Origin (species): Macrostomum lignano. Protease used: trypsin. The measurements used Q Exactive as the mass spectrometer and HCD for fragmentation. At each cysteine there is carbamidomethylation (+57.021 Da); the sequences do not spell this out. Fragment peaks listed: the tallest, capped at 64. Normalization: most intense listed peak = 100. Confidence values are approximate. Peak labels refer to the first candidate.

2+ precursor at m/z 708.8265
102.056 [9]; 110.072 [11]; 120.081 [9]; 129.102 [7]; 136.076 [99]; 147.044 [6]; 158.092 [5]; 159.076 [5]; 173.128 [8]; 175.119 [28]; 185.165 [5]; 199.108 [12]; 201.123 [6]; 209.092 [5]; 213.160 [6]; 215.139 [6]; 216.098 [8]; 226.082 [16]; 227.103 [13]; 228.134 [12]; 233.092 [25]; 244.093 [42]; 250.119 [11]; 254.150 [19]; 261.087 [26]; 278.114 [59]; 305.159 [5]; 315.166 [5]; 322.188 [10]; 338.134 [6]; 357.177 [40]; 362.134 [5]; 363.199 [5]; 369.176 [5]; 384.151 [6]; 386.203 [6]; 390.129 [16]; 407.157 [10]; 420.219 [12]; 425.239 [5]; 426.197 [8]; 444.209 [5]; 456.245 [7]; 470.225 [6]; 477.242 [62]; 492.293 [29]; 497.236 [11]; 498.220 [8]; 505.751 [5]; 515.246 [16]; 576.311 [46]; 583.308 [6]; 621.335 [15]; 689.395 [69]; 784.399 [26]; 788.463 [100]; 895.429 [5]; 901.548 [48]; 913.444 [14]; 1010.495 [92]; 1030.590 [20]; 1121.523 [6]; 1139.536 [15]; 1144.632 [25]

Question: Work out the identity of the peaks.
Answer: 175.119 y_1+; 322.188 y_2+; 492.293 y_4+; 621.335 y_5+; 784.399 y_6+; 913.444 y_7+; 1010.495 y_8+; 505.751 y_8++; 1139.536 y_9+; 278.114 b_2+; 407.157 b_3+; 158.092 y_1-NH3+; 305.159 y_2-NH3+; 895.429 y_7-H2O+; 497.236 y_8-NH3++; 1121.523 y_9-H2O+; 261.087 b_2-NH3+; 390.129 b_3-NH3+; 250.119 a_2+; 102.056 imm(E); 120.081 imm(F); 136.076 imm(Y)

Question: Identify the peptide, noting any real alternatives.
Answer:
#1 YNEPEYEGIFR - confident
Likely co-fragmented peptide: ASINEIVLVGGSTR/2 at m/z 708.40, with 159.076 b_2+; 363.199 y_3+; 386.203 b_4+; 420.219 y_4+; 477.242 y_5+; 515.246 b_5+; 576.311 y_6+; 689.395 y_7+; 788.463 y_8+; 901.548 y_9+; 1030.590 y_10+; 1144.632 y_11+